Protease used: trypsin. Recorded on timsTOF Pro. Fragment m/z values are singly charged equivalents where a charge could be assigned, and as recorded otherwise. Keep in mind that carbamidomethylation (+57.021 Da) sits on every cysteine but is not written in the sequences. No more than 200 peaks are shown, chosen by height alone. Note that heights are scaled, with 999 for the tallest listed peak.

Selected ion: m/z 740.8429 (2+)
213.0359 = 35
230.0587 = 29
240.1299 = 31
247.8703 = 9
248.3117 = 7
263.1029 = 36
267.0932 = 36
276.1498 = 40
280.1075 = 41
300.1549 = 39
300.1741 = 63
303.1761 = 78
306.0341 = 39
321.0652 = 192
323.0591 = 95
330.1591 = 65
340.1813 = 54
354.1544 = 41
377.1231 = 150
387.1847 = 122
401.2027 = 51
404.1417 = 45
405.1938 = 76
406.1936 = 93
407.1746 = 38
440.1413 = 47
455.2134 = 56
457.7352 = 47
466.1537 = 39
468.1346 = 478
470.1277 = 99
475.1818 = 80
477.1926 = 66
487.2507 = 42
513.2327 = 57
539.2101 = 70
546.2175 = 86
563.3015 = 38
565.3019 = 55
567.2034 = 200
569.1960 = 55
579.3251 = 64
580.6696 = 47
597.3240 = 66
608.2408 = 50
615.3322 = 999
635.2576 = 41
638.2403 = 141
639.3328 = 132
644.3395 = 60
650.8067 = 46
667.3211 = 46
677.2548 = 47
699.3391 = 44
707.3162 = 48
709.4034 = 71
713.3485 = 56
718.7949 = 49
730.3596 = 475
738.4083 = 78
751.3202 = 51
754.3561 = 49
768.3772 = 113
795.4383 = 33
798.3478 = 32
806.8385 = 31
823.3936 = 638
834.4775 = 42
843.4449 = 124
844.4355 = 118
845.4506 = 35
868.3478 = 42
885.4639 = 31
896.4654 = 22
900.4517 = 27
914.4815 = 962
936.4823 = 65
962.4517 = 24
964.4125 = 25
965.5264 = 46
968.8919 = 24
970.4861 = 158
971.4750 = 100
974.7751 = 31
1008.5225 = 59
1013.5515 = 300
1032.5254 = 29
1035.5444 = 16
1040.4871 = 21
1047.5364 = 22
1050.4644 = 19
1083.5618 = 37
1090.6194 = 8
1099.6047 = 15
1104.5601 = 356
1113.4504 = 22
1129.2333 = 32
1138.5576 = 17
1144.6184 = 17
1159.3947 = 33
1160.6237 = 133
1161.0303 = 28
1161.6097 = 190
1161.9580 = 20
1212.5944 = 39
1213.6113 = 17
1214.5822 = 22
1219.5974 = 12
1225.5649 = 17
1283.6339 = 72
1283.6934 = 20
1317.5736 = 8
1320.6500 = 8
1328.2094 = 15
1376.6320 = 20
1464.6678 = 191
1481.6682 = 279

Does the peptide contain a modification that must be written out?
No, none.

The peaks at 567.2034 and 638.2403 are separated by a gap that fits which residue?
The step is 71.0369; alanine (A) has residue mass 71.0371 and matches it.

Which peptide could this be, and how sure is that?
CCFVALDPIEEK
Chance of being right: 99%

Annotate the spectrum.
276.1498 y2; 300.1549 internal ALD; 321.0652 b2; 387.1847 y3-18; 405.1938 y3; 407.1746 internal CFV; 440.1413 a3; 455.2134 internal DPIE; 468.1346 b3; 539.2101 a4; 567.2034 b4; 597.3240 y5-18; 615.3322 y5; 638.2403 b5; 730.3596 y6; 751.3202 b6; 843.4449 y7; 896.4654 y8-18; 914.4815 y8; 1013.5515 y9; 1160.6237 y10; 1320.6500 y11

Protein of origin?
Actin-like protein 7A (Actl7a, Q9QY84), residues 284 to 295.

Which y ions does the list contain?
y2, y3, y5, y6, y7, y8, y9, y10 and y11.

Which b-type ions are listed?
b2, b3, b4, b5 and b6.